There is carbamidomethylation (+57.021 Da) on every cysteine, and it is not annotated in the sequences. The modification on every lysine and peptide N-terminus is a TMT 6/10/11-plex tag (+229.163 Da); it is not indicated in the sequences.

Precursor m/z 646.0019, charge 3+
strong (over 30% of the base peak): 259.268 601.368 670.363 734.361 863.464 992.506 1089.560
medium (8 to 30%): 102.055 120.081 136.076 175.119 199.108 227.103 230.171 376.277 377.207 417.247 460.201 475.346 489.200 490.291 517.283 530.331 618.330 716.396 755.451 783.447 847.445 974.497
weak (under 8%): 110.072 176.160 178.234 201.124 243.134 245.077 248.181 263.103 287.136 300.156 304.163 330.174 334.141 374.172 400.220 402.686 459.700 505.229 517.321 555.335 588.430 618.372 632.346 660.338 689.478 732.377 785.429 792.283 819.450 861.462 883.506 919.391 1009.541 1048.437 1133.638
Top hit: M[Oxidation]LEDLPEFDALLER (99%)
Molecular formula: C83[13C]4H139N18[15N]O28S
Calculated monoisotopic mass: 1934.9862 Da
Precursor mass error: -1.2 ppm
Precursor neutral mass: 1934.984 Da
Residues whose order the peaks leave open: E3-D4
Peak identities: 102.055 E immonium, 120.081 F immonium, 175.119 y1, 199.108 int(PE-CO), 227.103 int(PE), 230.171 whole tag, 243.134 int(LE), 245.077 int(ED), 263.103 int(FD), 287.136 y2-NH3, 300.156 int(DAL), 304.163 y2, 334.141 int(FDA), 374.172 int(PEF), 377.207 b1, 400.220 y3-NH3, 417.247 y3, 489.200 int(PEFD), 490.291 b2, 530.331 y4, 555.335 b3-CH4SO, 601.368 y5, 670.363 b4-CH4SO, 716.396 y6, 734.361 b4, 783.447 b5-CH4SO, 819.450 a5, 847.445 b5, 863.464 y7, 974.497 y8-H2O, 992.506 y8, 1009.541 b7-CH4SO, 1089.560 y9

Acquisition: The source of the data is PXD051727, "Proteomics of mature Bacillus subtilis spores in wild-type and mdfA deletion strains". Species of origin: Bacillus subtilis PY79. Sample conditions: strain: PY79; material: mature spores; extract: high pH reversed-phase peptide fraction; fraction: 1. enzyme=trypsin. Instrument of acquisition: Orbitrap Fusion.